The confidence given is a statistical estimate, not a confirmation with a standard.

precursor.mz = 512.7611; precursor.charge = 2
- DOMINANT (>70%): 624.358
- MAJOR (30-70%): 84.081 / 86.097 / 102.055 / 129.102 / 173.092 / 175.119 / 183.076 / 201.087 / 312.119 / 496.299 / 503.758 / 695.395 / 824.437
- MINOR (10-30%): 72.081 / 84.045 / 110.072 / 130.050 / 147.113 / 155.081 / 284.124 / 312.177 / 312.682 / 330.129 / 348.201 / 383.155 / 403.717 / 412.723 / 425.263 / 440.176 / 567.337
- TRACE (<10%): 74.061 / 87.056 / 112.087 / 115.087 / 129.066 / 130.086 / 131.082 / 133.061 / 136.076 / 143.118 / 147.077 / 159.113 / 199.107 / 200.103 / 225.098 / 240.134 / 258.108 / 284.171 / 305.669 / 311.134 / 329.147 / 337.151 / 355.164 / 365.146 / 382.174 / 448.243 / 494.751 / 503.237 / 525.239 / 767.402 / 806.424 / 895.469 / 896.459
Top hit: EAEAGAALHR [confident, 99%]
Molecular formula: C42H69N15O15
Theoretical neutral mass: 1023.5098 Da
Precursor mass error: -2.1 ppm
Share of listed intensity explained: 77%
Backbone bonds with an ion: 9 of 9
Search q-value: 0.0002
From protein: Chromosome partition protein Smc (smc, A0ABX6EF75)
Stretches of unproven order: none
Assigned peaks: 175.119 [y1], 312.177 [y2], 425.263 [y3], 496.299 [y4], 567.337 [y5], 284.171 [y5^2], 624.358 [y6], 312.682 [y6^2], 695.395 [y7], 348.201 [y7^2], 824.437 [y8], 412.723 [y8^2], 895.469 [y9], 448.243 [y9^2], 201.087 [b2], 330.129 [b3], 806.424 [y8-18], 403.717 [y8-18^2], 183.076 [b2-18], 312.119 [b3-18], 383.155 [b4-18], 440.176 [b5-18], 102.055 [a1], 173.092 [a2], 503.758 [precursor-18^2], 129.066 [internal AG], 200.103 [internal AGA], 258.108 [internal EAG], 329.147 [internal AEAG], 84.045 [immonium E-18], 86.097 [immonium L/I], 110.072 [immonium H], 112.087 [immonium R-17]

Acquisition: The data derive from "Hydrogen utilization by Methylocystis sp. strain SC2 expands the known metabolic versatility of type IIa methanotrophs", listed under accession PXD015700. The sample comes from Methylocystis hydrogenophila. Conditions of this sample: strain: SC2; material: cells. The digestion used trypsin. Spectrometer: Q Exactive.